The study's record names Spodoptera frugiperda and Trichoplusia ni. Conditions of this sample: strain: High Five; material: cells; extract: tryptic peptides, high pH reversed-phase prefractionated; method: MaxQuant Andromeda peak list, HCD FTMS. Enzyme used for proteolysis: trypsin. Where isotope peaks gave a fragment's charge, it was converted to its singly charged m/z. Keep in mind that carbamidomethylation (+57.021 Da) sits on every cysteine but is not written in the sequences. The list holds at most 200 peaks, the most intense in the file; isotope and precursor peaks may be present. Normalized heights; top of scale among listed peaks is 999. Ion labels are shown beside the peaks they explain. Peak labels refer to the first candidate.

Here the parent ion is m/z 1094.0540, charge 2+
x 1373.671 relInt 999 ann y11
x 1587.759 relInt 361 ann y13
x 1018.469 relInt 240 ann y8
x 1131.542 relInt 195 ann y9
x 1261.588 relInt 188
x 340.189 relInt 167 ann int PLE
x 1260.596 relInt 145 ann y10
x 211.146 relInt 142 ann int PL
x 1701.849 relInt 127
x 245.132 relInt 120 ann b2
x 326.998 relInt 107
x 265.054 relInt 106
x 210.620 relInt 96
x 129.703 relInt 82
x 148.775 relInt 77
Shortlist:
1) FPLELDVLELCSPELQER	fairly high, 90%
Mods: only the fixed ones
Calculated monoisotopic mass: 2186.0929 Da
Bond coverage: 6 of 17
Neutral mass: 2186.093 Da
Order not fixed by the main ion series: F1-P2, L3-L5, D6-V7, C11-R18